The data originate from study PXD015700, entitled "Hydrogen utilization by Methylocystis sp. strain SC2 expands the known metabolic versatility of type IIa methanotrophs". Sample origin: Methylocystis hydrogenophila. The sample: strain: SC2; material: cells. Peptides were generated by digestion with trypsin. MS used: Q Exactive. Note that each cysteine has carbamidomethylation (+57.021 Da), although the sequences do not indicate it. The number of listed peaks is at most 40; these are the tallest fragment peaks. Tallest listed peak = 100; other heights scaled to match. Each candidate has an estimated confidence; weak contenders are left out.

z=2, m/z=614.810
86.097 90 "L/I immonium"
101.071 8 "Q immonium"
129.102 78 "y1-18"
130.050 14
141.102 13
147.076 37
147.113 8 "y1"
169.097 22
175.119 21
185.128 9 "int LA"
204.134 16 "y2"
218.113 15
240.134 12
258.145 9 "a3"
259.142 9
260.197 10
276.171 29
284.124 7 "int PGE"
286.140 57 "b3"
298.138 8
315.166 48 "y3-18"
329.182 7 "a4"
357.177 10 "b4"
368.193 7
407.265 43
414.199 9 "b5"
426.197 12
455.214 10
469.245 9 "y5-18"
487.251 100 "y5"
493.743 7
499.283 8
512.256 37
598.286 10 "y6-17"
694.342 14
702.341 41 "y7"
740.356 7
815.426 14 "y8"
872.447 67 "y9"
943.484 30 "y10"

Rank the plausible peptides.
GDLAGLSQPGEGK
Match confidence: 99%

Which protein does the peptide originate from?
DUF853 family protein (F7D13_04640, A0ABX6EMJ0, Methylocystis rosea), residues 62 to 74 (shared; other genes: 1).

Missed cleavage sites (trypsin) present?
No site was missed.